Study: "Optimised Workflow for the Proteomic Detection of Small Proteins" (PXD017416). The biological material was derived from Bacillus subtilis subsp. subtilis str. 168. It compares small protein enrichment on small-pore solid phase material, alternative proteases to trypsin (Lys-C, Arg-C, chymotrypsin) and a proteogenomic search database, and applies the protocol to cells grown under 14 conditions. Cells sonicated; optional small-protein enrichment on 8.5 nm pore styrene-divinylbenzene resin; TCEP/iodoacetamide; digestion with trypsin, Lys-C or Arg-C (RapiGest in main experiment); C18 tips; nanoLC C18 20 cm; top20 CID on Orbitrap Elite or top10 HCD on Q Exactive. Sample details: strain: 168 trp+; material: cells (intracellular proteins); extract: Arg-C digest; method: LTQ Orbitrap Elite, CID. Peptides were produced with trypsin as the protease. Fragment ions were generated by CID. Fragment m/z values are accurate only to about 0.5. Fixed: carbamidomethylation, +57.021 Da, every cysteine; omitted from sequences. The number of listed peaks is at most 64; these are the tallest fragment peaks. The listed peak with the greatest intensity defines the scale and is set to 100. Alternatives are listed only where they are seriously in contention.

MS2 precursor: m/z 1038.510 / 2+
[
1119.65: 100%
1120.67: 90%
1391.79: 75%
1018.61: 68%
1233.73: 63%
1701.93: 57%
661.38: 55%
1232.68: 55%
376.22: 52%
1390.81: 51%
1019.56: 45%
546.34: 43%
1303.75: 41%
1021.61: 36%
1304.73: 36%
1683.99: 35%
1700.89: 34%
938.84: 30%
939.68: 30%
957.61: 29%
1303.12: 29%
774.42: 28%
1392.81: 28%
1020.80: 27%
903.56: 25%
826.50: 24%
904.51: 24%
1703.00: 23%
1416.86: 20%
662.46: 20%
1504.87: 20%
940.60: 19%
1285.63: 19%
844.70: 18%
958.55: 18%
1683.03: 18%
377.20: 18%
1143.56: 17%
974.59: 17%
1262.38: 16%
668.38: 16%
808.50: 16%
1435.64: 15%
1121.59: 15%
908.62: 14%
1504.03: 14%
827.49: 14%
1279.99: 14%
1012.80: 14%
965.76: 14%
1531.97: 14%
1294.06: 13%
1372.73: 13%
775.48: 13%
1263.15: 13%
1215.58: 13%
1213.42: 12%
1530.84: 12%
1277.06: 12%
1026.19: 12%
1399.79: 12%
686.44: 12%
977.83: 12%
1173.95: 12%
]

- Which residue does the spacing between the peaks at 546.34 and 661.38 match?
  They sit 115.04 apart, and that matches aspartate (D) (residue mass 115.03).

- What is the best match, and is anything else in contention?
  SIQDEISALTDEIDGISNR
Confidence in the match: 0.99
Runners-up: none

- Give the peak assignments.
  y3 (376.22) | y3 13C (377.20) | y5 (546.34) | y6 (661.38) | y6 13C (662.46) | b6-18 (668.38) | b6 (686.44) | y7 (774.42) | y7 13C (775.48) | b8-18 (826.50) | y8 (903.56) | b9 (957.61) | b9 13C (958.55) | y9 (1018.61) | y9 13C (1019.56) | y10 (1119.65) | y10 13C (1120.67) | y11 (1232.68) | b12-17 (1285.63) | y12 (1303.75) | y12 13C (1304.73) | y13-18 (1372.73) | y13 (1390.81) | b14 (1530.84) | b14 13C (1531.97) | b16 (1700.89)

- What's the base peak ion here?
  m/z 1119.65 is identified as y10, representing the last 10 residues (TDEIDGISNR), charge 1+.

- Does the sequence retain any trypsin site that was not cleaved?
  Zero missed sites.

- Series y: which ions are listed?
  y3, y5, y6, y7, y8, y9, y10, y11, y12 and y13.